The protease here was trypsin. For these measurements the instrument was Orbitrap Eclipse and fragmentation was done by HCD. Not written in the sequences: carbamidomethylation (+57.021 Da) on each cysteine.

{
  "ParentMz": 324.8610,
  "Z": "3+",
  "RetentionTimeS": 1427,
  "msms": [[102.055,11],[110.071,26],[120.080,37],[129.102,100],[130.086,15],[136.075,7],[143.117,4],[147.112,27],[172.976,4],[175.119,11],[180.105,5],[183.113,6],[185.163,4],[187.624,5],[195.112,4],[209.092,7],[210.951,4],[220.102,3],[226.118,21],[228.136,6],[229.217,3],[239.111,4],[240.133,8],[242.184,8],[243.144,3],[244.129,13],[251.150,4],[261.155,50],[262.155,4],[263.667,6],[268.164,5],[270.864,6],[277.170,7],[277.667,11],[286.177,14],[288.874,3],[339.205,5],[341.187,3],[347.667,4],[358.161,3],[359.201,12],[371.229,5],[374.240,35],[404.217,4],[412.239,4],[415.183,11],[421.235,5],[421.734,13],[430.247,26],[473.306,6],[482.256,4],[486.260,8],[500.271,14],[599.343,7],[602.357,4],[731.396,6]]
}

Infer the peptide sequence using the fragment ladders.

The precursor's neutral mass is 971.561 Da, given m/z 324.8610 and charge 3+.

The y-ion series, read from the C-terminus, with a start of 19.018 (water plus a proton):
y1 147.112: +128.094 = K
y2 261.155: +114.043 = N
y3 374.240: +113.085 = L/I
y4 473.306: +99.066 = V
y5 602.357: +129.051 = E
y6 731.396: +129.039 = E
The last y ion falls 241.17 short of MH+, which corresponds to a gap (could be K + L/I, in either order)

b ions, from the N-terminus, starting at a proton (1.007):
b2 242.184: +241.177 = a gap (could be K + L/I, in either order)
b3 371.229: +129.045 = E
b4 500.271: +129.042 = E
b5 599.343: +99.072 = V
MH+ minus water minus the last b ion: 355.21 = a stretch of undetermined residues

These steps get as far as {241.177}EEVLNK, leaving the gaps open. Read L as L or I.

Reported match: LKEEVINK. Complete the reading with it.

241.177: LK, 241.179 by calculation
Its calculated mass is 971.565 Da, and the precursor gives 971.561.

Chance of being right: 99%
Matched peaks: imm(E) at 102.055, y1-H2O at 129.102, y1-NH3 at 130.086, y1 at 147.112, y3++ at 187.624, b2 at 242.184, y2-H2O at 243.144, y2-NH3 at 244.129, y2 at 261.155, EEV internal at 358.161, b3 at 371.229, y3 at 374.240, y7-H2O++ at 421.235, y7-NH3++ at 421.734, y7++ at 430.247, y4 at 473.306, b4-H2O at 482.256, b4 at 500.271, b5 at 599.343, y5 at 602.357, y6 at 731.396